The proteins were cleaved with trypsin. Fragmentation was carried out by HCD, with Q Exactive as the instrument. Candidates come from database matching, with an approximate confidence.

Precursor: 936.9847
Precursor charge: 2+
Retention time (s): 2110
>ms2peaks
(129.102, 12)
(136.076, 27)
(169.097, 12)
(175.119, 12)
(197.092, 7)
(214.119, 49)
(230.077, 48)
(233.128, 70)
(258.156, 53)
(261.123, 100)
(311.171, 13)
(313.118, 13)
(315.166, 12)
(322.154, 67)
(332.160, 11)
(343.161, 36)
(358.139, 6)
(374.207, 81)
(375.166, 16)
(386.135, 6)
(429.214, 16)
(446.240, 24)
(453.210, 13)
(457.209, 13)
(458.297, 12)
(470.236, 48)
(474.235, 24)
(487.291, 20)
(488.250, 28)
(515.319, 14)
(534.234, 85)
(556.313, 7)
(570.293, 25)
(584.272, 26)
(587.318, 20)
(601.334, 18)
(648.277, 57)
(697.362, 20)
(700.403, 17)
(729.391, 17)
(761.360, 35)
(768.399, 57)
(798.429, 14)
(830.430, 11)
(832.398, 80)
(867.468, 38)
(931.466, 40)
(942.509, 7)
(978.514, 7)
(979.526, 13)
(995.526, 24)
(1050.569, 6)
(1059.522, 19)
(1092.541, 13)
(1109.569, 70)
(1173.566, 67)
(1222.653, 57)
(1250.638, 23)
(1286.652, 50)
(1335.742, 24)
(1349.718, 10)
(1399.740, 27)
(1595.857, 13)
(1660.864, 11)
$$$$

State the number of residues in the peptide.
It contains 16 residues.

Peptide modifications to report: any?
Yes, the following: oxidation on M15.

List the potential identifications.
1. VNPYLLNQVALNPDM[Oxidation]R | 0.99

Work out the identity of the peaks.
- 136.076: imm(Y)
- 175.119: y1
- 197.092: b2-NH3
- 214.119: b2
- 233.128: int PY-CO
- 258.156: y2-CH4SO
- 261.123: int PY
- 311.171: b3
- 322.154: y2
- 374.207: int PYL
- 375.166: int NPY
- 446.240: a4
- 457.209: b4-NH3
- 470.236: y4-CH4SO
- 474.235: b4
- 487.291: int PYLL
- 488.250: int NPYL
- 534.234: y4
- 570.293: b5-NH3
- 587.318: b5
- 601.334: int PYLLN
- 648.277: y5
- 697.362: y6-CH4SO
- 700.403: b6
- 729.391: int PYLLNQ
- 761.360: y6
- 768.399: y7-CH4SO
- 798.429: y14-CH4SO^2
- 830.430: y14^2
- 832.398: y7
- 867.468: y8-CH4SO
- 931.466: y8
- 942.509: b8
- 995.526: y9-CH4SO
- 1059.522: y9
- 1109.569: y10-CH4SO
- 1173.566: y10
- 1222.653: y11-CH4SO
- 1286.652: y11
- 1335.742: y12-CH4SO
- 1399.740: y12
- 1595.857: y14-CH4SO

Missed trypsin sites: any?
Count: 0.

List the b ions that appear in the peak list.
b2, b3, b4, b5, b6 and b8.

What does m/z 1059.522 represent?
That peak, m/z 1059.522, is y9: the last 9 residues (QVALNPDMR), charge 1+.